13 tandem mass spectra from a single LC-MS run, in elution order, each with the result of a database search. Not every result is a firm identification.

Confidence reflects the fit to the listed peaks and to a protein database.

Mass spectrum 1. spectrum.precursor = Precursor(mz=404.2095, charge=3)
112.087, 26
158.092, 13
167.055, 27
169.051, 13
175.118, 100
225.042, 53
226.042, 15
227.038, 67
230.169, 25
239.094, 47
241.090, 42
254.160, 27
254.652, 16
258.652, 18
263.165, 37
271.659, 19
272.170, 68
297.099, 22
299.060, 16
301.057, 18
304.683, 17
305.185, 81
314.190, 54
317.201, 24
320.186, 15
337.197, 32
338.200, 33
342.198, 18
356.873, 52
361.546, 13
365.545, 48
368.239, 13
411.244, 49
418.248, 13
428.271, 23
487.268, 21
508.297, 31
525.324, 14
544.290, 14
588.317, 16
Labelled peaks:
y(1) 175.118
y(2)-NH3 314.190
y(3)-NH3 411.244
y(4)(2+) 263.165
y(4)-NH3 508.297
imm(R-NH3) 112.087
whole tag 230.169
b(1) 317.201
y(3) 428.271
b(3)-H2O 487.268
y(5)-H3PO4(2+) 304.683
y(4)-NH3(2+) 254.652
b(4)-H3PO4 588.317
y(4) 525.324
b(2) 418.248
y(1)-NH3 158.092
Best match: [TMT6plex]-STST[Phospho]PPRR
Estimated confidence: 80%
Other candidates: [TMT6plex]-STS[Phospho]TPPRR (prob. 15%)
Precursor neutral mass: 1209.607 Da

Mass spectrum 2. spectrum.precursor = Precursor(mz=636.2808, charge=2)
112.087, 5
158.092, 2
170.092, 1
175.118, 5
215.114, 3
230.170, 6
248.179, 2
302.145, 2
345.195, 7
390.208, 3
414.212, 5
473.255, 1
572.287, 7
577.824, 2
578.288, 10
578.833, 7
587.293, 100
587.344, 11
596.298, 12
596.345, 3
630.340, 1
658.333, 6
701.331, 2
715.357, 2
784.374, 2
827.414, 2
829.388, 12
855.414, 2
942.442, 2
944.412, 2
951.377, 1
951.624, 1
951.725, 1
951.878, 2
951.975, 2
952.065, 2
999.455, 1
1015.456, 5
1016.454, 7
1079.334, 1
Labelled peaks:
b(5) 587.293
y(11)-H3PO4 829.388
b(1) 345.195
b(6) 658.333
whole tag 230.170
imm(R-NH3) 112.087
y(1) 175.118
y(4) 390.208
y(2)-NH3 215.114
y(9)-H3PO4 701.331
b(9)-H3PO4 855.414
y(3)-NH3 302.145
y(1)-NH3 158.092
b(10)-H3PO4 942.442
b(7) 715.357
b(8)-H3PO4 784.374
a(6) 630.340
b(3) 473.255
Best match: [TMT6plex]-DGAGGAGS[Phospho]ASGR
Estimated confidence: 99%
Other candidates: none
Precursor error: -2.8 ppm | Precursor neutral mass: 1270.547 Da | Order taken from the database: G2-A3, A9-G11

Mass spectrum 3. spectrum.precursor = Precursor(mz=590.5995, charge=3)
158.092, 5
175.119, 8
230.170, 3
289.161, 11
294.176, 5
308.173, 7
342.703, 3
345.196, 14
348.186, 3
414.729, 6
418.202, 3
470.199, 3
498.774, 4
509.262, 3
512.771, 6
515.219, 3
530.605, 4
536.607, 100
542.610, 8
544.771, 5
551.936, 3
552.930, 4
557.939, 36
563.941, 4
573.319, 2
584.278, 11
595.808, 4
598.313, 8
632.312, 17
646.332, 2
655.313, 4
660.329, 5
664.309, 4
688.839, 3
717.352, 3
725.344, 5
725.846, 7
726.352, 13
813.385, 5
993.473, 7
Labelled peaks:
prec-H3PO4(3+) 557.939
b(1) 345.196
y(8)-H3PO4 726.352
y(6)-H3PO4 584.278
y(3) 289.161
y(1) 175.119
b(3)-NH3 598.313
b(3)(2+) 308.173
y(9)-H3PO4 813.385
b(8)(2+) 544.771
y(1)-NH3 158.092
y(7)-H3PO4 655.313
y(13)-H3PO4(2+) 664.309
b(4)-NH3(2+) 348.186
y(4) 418.202
whole tag 230.170
Best match: [TMT6plex]-DNRPM[Oxidation]SAAPS[Phospho]EGGR
Estimated confidence: 99%
Other candidates: none
Precursor error: +0.0 ppm | Precursor neutral mass: 1768.777 Da | Order taken from the database: N2-R3, P4-A8, P9-S10

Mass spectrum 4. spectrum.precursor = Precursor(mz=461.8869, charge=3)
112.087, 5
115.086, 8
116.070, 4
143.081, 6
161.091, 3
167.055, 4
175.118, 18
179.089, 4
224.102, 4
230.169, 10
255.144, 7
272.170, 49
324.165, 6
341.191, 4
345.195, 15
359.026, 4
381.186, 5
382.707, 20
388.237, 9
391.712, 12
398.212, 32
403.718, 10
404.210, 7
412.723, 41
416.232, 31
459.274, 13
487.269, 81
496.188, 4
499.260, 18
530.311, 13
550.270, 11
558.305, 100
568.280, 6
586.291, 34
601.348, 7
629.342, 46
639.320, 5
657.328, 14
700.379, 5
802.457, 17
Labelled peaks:
b(4) 558.305
b(3) 487.269
y(2) 272.170
b(5) 629.342
y(6)-H3PO4 586.291
y(4)-H3PO4 398.212
b(2) 416.232
y(5)-H3PO4 499.260
y(1) 175.118
b(1) 345.195
y(7)-H3PO4 657.328
a(4) 530.311
a(3) 459.274
whole tag 230.169
a(2) 388.237
int(AA-CO) 115.086
y(2)-NH3 255.144
a(5) 601.348
int(AA) 143.081
imm(R-NH3) 112.087
b(6) 700.379
y(3)-H3PO4 341.191
y(4) 496.188
Best match: [TMT6plex]-DAAAAASTGS[Phospho]PR
Estimated confidence: 99%
Other candidates: none
Precursor error: -0.4 ppm | Precursor neutral mass: 1382.639 Da | Order taken from the database: S7-T8, G9-S10

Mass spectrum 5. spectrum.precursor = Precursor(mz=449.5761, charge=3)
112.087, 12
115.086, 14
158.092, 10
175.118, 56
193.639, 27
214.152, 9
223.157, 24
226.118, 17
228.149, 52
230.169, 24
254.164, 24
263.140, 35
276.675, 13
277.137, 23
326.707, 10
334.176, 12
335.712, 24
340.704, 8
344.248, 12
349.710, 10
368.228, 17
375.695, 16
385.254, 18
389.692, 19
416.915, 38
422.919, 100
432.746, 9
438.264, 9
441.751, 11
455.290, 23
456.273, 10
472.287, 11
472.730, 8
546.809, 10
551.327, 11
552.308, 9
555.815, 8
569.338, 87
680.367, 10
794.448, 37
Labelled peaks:
y(5) 569.338
y(1) 175.118
b(2)-H3PO4(2+) 228.149
prec-H3PO4(3+) 416.915
y(7) 794.448
b(1)(2+) 193.639
whole tag 230.169
b(2)-H3PO4 455.290
b(2)(2+) 277.137
b(4)(2+) 389.692
y(3) 385.254
y(3)-NH3 368.228
int(PQ) 226.118
b(3)-H3PO4(2+) 276.675
imm(R-NH3) 112.087
y(5)-H2O 551.327
y(4) 472.287
y(6)-NH3 680.367
y(1)-NH3 158.092
y(5)-NH3 552.308
b(6)-H3PO4(2+) 432.746
b(6)-H2O(2+) 472.730
b(4)-H3PO4(2+) 340.704
Best match: [TMT6plex]-RS[Phospho]PQPSPLR
Estimated confidence: 99%
Other candidates: none
Precursor error: -0.4 ppm | Precursor neutral mass: 1345.706 Da | Order taken from the database: P3-Q4, P7-L8

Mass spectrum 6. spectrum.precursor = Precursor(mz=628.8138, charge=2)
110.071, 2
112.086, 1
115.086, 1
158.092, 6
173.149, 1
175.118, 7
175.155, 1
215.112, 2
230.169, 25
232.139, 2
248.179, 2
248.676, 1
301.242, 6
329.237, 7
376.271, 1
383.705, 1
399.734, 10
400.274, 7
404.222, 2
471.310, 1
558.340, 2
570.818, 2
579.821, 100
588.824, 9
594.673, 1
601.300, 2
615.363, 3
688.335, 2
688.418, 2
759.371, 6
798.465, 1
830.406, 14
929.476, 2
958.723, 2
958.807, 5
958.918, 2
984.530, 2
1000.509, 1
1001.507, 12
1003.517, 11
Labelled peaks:
prec-H3PO4(2+) 579.821
whole tag 230.169
y(10)-H3PO4 830.406
y(1) 175.118
b(1) 329.237
b(2) 400.274
y(9)-H3PO4 759.371
y(1)-NH3 158.092
a(1) 301.242
b(5) 615.363
y(7)-H3PO4 601.300
y(8)-H3PO4 688.335
b(10)-H3PO4 984.530
y(2)-NH3 215.112
b(4) 558.340
y(4) 404.222
y(2) 232.139
imm(R-NH3) 112.086
b(3) 471.310
Best match: [TMT6plex]-VAASGAS[Phospho]ATGR
Estimated confidence: 98%
Other candidates: none
Precursor error: +0.5 ppm | Precursor neutral mass: 1255.613 Da | Order taken from the database: A6-S7, A8-T9

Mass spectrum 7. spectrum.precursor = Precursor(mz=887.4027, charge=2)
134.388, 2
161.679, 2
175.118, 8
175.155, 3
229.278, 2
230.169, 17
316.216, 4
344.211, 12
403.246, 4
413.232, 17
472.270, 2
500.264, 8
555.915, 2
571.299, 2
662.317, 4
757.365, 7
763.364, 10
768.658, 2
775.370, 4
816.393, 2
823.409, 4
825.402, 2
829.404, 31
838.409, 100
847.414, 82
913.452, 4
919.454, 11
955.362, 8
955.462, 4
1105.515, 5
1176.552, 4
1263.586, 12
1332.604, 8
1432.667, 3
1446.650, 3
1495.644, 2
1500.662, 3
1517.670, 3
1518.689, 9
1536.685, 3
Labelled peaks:
prec-H3PO4(2+) 838.409
whole tag 230.169
b(2)-H3PO4 413.232
y(15) 1263.586
b(1) 344.211
y(11) 919.454
y(9) 763.364
y(1) 175.118
b(3)-H3PO4 500.264
y(16)-H3PO4 1332.604
b(6)-H3PO4 757.365
y(13) 1105.515
a(1) 316.216
b(8)-H3PO4 913.452
y(14) 1176.552
y(8) 662.317
b(4)-H3PO4 571.299
Best match: [TMT6plex]-NS[Phospho]SAGEGVTGGGGATSR
Estimated confidence: 98%
Other candidates: none
Precursor error: +0.9 ppm | Precursor neutral mass: 1772.791 Da | Order taken from the database: G5-E6, G7-V8, G10-S16

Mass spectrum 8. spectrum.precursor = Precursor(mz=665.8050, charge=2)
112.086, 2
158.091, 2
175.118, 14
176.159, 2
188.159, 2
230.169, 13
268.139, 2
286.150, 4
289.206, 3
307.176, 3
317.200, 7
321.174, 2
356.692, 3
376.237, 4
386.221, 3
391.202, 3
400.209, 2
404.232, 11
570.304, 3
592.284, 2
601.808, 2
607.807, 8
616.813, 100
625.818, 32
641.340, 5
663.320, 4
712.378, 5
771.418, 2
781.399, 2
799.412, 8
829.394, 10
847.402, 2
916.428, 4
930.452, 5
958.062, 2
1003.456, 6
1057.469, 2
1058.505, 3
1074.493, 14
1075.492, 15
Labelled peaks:
prec-H3PO4(2+) 616.813
y(1) 175.118
whole tag 230.169
b(2) 404.232
y(8)-H3PO4 829.394
b(7)-H3PO4 799.412
b(1) 317.200
b(6)-H3PO4 712.378
b(5)-H3PO4 641.340
b(8)-H3PO4 930.452
y(6) 663.320
y(9)-H3PO4 916.428
a(2) 376.237
y(2)-NH3 286.150
a(1) 289.206
b(2)-H2O 386.221
b(4)-H3PO4 570.304
b(9)-H3PO4 1058.505
imm(R-NH3) 112.086
y(5) 592.284
y(1)-NH3 158.091
Best match: [TMT6plex]-SSPS[Phospho]AASMQR
Estimated confidence: 65%
Other candidates: [TMT6plex]-SS[Phospho]PSAASMQR (prob. 30%)
Precursor neutral mass: 1329.595 Da

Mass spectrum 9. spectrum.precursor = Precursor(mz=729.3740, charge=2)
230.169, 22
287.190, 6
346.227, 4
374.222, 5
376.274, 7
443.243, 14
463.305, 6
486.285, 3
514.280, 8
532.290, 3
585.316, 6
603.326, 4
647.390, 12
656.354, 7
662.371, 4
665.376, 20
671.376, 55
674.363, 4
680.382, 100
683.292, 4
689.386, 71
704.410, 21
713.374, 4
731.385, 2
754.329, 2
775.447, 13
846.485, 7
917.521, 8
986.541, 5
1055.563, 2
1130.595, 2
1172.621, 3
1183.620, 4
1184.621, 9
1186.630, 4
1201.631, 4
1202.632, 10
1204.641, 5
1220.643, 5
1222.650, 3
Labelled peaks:
prec-H3PO4(2+) 680.382
whole tag 230.169
y(5) 704.410
b(3)-H3PO4 443.243
y(6) 775.447
y(4) 647.390
y(8) 917.521
b(4)-H3PO4 514.280
y(7) 846.485
y(1) 376.274
b(6)-H3PO4 656.354
b(5)-H3PO4 585.316
y(2) 463.305
b(1) 287.190
b(2) 374.222
y(9)-H3PO4 986.541
b(7)-H3PO4 713.374
b(5) 683.292
a(2) 346.227
b(6) 754.329
Best match: [TMT6plex]-GSS[Phospho]AAAGPSSK[TMT6plex]
Estimated confidence: 98%
Other candidates: none
Precursor error: +0.4 ppm | Precursor neutral mass: 1456.733 Da | Order taken from the database: P8-S9

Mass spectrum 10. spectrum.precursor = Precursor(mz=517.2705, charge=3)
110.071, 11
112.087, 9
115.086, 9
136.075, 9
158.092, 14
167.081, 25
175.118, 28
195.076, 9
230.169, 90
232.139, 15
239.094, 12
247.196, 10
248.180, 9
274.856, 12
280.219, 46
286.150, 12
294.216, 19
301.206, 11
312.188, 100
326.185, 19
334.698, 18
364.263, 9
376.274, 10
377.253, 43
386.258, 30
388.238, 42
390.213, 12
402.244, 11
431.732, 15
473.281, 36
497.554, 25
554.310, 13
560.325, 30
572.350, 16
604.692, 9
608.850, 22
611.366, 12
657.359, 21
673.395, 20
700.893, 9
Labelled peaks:
whole tag 230.169
b(2) 388.238
y(5) 473.281
y(1) 175.118
y(7) 673.395
y(6) 572.350
y(2) 232.139
y(1)-NH3 158.092
b(4)-H3PO4 554.310
y(3)-NH3 286.150
y(4) 402.244
b(1) 301.206
imm(R-NH3) 112.087
Best match: [TMT6plex]-ASPS[Phospho]PQTVAVAGR
Estimated confidence: 98%
Other candidates: none
Precursor error: +2.1 ppm | Precursor neutral mass: 1548.790 Da | Order taken from the database: P3-Q6, V10-A11

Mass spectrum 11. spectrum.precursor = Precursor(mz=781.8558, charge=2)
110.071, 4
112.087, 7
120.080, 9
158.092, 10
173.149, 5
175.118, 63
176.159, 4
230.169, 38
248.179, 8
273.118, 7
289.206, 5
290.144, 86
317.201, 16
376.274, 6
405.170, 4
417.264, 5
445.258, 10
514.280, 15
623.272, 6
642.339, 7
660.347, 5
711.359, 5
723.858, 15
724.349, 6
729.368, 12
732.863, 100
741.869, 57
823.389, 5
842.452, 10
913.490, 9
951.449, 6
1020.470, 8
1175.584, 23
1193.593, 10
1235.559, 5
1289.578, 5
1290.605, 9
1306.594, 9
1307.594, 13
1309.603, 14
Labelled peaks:
prec-H3PO4(2+) 732.863
y(2) 290.144
y(1) 175.118
whole tag 230.169
b(9)-H3PO4 1175.584
b(1) 317.201
b(3)-H3PO4 514.280
b(5)-H3PO4 729.368
y(1)-NH3 158.092
b(2) 445.258
b(6)-H3PO4 842.452
b(10)-H3PO4 1290.605
b(7)-H3PO4 913.490
imm(F) 120.080
y(9)-H3PO4 1020.470
imm(R-NH3) 112.087
y(2)-NH3 273.118
b(4)-H3PO4 642.339
y(5) 623.272
y(8) 951.449
y(7) 823.389
a(1) 289.206
a(2) 417.264
y(3) 405.170
Best match: [TMT6plex]-SQS[Phospho]QSLAFDDR
Estimated confidence: 98%
Other candidates: none
Precursor error: -0.4 ppm | Precursor neutral mass: 1561.697 Da | Order taken from the database: S5-L6, A7-F8

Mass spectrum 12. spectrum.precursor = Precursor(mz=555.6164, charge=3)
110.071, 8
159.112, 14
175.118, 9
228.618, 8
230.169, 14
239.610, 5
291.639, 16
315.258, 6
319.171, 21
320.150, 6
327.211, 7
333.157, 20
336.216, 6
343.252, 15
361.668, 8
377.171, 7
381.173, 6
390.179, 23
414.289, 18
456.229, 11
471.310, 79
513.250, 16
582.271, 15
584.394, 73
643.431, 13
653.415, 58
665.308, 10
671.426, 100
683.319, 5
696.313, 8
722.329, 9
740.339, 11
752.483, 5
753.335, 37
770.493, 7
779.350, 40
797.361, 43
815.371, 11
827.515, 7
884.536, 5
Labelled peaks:
b(5) 671.426
b(3) 471.310
b(4) 584.394
b(5)-H2O 653.415
y(9)-H3PO4 797.361
y(3) 319.171
b(2) 414.289
y(6)-H3PO4(2+) 291.639
y(5) 513.250
y(6)-H3PO4 582.271
b(1) 343.252
whole tag 230.169
a(5) 643.431
y(8)-H3PO4 740.339
y(4) 456.229
y(1) 175.118
y(4)(2+) 228.618
imm(H) 110.071
b(7) 827.515
b(6) 770.493
a(1) 315.258
b(8) 884.536
b(6)-H2O 752.483
y(7)-H3PO4 683.319
Best match: [TMT6plex]-LAGLSVGGTS[Phospho]GHGSR
Estimated confidence: 99%
Other candidates: none
Precursor error: +1.7 ppm | Precursor neutral mass: 1663.827 Da | Order taken from the database: T9-S10, G13-S14

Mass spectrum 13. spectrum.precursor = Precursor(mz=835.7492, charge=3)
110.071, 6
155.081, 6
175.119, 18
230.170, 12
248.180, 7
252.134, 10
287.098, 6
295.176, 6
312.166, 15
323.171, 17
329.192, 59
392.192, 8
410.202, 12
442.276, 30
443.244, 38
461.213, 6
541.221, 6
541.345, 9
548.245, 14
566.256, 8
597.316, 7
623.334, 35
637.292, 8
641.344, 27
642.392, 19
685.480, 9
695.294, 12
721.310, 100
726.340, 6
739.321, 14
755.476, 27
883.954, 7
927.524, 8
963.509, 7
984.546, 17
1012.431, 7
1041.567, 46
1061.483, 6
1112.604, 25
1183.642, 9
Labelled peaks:
b(5)-H2O 721.310
y(3) 329.192
y(11) 1041.567
b(3)-H3PO4 443.244
y(4) 442.276
y(7) 755.476
b(5)-H3PO4 641.344
y(12) 1112.604
y(6) 642.392
y(1) 175.119
int(PPGA) 323.171
y(10) 984.546
y(3)-NH3 312.166
b(5) 739.321
whole tag 230.170
int(PPGAS) 410.202
int(PPG) 252.134
y(13) 1183.642
y(5) 541.345
y(9) 927.524
y(20)(2+) 883.954
b(9)-H3PO4 963.509
b(3) 541.221
int(PG) 155.081
b(9) 1061.483
int(GGGD) 287.098
Best match: [TMT6plex]-SGS[Phospho]PTPPGASSSAAGGGDITVLPGR
Estimated confidence: 80%
Other candidates: [TMT6plex]-S[Phospho]GSPTPPGASSSAAGGGDITVLPGR (prob. 5%)
Precursor neutral mass: 2504.226 Da

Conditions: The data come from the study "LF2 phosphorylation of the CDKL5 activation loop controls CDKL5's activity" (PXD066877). In terms of species, the sample is from Chlamydomonas reinhardtii. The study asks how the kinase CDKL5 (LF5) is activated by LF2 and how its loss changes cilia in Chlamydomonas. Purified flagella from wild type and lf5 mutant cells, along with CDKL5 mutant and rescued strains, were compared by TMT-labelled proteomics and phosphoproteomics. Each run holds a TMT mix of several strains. The protein sample was treated with trypsin for digestion. Fragmentation | HCD.